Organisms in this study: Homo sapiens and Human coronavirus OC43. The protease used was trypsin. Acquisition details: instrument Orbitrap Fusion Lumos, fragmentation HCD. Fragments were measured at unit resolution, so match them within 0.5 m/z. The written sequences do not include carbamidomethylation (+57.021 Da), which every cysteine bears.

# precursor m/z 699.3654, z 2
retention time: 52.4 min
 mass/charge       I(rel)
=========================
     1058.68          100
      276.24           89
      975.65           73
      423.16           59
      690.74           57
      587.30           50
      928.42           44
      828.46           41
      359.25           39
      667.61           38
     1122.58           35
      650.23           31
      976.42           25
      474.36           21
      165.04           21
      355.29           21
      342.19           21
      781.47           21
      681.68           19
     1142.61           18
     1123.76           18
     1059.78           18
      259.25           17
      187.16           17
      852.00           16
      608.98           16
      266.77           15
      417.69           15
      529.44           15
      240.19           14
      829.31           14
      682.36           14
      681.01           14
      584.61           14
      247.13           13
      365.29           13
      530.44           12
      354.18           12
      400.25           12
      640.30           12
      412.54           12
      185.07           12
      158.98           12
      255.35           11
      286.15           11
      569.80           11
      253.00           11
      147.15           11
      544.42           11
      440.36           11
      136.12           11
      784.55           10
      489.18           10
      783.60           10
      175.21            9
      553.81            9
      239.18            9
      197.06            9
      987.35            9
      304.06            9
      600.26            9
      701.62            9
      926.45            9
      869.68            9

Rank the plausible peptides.
1. FQM(ox)FQLIDIAR - confident, 99%

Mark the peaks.
175.21 y1, 276.24 b2, 359.25 y3, 423.16 b3, 474.36 y4, 587.30 y5, 690.74 parent-H2O²⁺, 828.46 y7, 829.31 y7 isotope, 975.65 y8, 1122.58 y9, 1123.76 y9 isotope

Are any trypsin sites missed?
There are none.

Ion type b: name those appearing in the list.
b2 and b3.

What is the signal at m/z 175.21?
m/z 175.21, ion y1, the last residue (R), charge 1+.